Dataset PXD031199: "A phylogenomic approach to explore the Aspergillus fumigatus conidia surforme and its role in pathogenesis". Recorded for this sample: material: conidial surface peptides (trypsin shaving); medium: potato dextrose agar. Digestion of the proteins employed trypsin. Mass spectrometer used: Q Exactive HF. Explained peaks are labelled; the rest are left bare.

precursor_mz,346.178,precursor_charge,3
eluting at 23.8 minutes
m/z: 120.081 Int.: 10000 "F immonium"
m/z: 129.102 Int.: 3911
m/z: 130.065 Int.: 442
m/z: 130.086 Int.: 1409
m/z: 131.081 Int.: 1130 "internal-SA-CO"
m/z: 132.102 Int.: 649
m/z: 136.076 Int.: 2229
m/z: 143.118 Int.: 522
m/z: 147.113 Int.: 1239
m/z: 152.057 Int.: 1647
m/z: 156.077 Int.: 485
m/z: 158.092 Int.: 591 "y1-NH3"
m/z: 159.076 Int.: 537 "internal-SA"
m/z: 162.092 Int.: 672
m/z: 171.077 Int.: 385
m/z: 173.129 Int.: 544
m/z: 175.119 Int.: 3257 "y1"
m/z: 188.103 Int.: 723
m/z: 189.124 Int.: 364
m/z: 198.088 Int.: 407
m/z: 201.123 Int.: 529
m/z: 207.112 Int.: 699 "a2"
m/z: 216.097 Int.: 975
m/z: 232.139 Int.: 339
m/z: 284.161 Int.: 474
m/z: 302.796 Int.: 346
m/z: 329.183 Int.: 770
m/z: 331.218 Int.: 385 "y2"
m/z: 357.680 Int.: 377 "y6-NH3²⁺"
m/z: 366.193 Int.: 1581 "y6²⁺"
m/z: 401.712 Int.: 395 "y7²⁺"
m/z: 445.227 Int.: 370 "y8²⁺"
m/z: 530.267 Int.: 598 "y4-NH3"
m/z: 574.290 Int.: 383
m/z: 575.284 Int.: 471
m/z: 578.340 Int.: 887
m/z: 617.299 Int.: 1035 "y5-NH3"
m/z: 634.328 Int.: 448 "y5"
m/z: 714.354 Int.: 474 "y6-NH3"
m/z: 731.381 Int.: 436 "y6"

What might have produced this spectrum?
1) FSAPSSERR (very strong, 99%)